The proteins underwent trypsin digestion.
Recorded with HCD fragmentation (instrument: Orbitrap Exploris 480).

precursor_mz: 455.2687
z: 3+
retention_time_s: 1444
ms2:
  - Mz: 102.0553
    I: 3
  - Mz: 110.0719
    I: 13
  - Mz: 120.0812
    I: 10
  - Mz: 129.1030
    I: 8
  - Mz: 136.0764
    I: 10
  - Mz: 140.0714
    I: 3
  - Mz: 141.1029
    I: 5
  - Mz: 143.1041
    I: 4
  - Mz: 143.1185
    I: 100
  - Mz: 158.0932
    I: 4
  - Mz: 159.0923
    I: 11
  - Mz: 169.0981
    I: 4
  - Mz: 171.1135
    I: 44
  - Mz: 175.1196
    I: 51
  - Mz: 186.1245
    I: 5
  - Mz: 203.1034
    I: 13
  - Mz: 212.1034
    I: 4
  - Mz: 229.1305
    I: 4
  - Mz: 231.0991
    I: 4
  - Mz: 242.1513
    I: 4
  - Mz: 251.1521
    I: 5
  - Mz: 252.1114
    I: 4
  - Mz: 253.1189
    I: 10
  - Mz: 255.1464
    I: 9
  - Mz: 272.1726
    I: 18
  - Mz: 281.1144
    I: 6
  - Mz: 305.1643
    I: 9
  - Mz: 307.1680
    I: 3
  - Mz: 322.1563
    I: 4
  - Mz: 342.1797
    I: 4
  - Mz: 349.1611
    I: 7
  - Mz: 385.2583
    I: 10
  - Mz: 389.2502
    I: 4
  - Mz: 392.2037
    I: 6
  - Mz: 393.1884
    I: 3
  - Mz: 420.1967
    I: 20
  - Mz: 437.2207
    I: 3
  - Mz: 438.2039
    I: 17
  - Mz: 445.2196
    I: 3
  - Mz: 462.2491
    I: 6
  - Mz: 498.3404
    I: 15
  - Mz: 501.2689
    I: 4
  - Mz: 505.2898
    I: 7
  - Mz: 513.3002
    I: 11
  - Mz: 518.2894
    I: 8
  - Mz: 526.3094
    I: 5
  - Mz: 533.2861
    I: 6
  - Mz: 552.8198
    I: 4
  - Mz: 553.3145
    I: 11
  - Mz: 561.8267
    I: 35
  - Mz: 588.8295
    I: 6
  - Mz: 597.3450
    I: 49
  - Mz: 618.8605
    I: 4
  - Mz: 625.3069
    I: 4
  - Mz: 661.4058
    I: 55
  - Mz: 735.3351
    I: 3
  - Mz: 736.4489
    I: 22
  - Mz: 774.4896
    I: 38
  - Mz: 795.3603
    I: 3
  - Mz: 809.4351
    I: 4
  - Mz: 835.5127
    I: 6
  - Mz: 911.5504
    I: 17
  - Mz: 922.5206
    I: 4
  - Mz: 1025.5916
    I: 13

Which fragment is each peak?
175.1196 [y1 +R] | 272.1726 [y2 +P] | 385.2583 [y3 +I] | 498.3404 [y4 +I] | 661.4058 [y5 +Y] | 774.4896 [y6 +L] | 911.5504 [y7 +H] | 1025.5916 [y8 +N] | 513.3002 [y8^2] | 561.8267 [y9^2 +P] | 597.3450 [y10^2 +A] | 171.1135 [b2 +AV] | 242.1513 [b3 +A] | 158.0932 [y1-NH3] | 255.1464 [y2-NH3] | 553.3145 [y9-NH3^2] | 588.8295 [y10-NH3^2] | 143.1185 [a2] | 141.1029 [internal AP-CO] | 169.0981 [internal AP] | 212.1034 [internal PN] | 251.1521 [internal HL] | 252.1114 [internal NH] | 349.1611 [internal PNH] | 462.2491 [internal PNHL] | 110.0719 [imm(H)] | 136.0764 [imm(Y)]

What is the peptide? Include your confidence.
AVAPNHLYIIPR 0.99
Apparently also in the isolation window: TEWYSEGKVPLHTLR [z=4] - 231.0991 [b2] | 389.2502 [y3] | 526.3094 [y4] | 736.4489 [y6] | 835.5127 [y7]